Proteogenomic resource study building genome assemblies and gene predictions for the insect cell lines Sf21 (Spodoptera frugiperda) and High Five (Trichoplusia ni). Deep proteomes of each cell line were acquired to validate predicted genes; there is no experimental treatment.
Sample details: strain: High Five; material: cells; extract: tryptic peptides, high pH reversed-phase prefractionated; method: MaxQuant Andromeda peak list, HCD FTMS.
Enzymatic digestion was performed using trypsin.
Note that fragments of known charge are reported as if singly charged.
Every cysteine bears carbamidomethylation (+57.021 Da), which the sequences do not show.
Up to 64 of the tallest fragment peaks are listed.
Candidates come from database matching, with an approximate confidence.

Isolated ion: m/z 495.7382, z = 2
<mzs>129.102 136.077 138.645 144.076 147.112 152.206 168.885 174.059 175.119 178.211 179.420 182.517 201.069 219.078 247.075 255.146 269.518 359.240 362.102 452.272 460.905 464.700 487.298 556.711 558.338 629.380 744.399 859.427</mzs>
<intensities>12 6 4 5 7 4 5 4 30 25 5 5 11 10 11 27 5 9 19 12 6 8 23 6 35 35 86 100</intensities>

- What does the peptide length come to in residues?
  Residues: 9.

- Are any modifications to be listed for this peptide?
  The answer is no.

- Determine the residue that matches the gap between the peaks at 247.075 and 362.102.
  Subtraction gives 115.027, which matches the residue mass of aspartate (D) (115.027).

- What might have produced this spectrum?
  MDDAAQLAR, 99%

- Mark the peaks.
  175.119: y1 | 219.078: a2 | 247.075: b2 | 359.240: y3 | 362.102: b3 | 487.298: y4 | 558.338: y5 | 629.380: y6 | 744.399: y7 | 859.427: y8

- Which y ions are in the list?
  y1, y3, y4, y5, y6, y7 and y8.